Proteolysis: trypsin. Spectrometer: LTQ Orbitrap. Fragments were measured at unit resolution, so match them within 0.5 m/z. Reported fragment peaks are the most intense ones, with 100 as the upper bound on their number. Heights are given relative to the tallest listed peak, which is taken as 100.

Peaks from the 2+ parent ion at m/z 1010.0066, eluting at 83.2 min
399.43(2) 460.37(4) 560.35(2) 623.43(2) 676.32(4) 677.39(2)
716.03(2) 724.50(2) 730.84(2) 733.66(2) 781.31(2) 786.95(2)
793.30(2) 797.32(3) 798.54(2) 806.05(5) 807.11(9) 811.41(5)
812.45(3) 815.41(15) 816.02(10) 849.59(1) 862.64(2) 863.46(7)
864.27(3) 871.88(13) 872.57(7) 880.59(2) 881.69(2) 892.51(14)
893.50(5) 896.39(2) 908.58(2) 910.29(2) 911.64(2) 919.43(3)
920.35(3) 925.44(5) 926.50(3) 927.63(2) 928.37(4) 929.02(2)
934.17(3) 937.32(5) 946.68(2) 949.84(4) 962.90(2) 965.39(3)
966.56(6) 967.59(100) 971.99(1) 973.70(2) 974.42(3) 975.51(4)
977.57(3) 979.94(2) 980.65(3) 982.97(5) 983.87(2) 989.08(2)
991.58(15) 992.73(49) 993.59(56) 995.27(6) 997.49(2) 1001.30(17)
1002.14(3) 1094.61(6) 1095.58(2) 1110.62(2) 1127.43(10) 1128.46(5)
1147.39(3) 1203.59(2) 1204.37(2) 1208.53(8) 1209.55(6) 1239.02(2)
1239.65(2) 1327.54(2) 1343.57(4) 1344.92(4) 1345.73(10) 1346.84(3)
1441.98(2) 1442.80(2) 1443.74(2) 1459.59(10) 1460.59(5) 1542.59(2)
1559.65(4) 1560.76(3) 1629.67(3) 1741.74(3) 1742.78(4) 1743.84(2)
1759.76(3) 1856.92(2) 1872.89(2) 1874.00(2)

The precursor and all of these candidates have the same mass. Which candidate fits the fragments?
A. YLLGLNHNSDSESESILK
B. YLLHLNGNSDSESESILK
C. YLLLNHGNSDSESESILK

A
Count of matched b and y ions: 24 for A, 20 for B and 20 for C.

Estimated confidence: very high, 99%
Labelled peaks:
460.37: y4
676.32: y6
677.39: y6 isotope
793.30: b7-H2O
811.41: b7
812.45: b7 isotope
815.41: y15²⁺
871.88: y16²⁺
892.51: y8
893.50: y8 isotope
925.44: b8
926.50: b8 isotope
1001.30: prec-H2O²⁺
1094.61: y10
1095.58: y10 isotope
1110.62: b10-NH3
1127.43: b10
1128.46: b10 isotope
1208.53: y11
1209.55: y11 isotope
1343.57: b12
1345.73: y12
1346.84: y12 isotope
1459.59: y13
1460.59: y13 isotope
1559.65: b14
1560.76: b14 isotope
1741.74: b16-H2O
1759.76: b16
1872.89: b17
1874.00: b17 isotope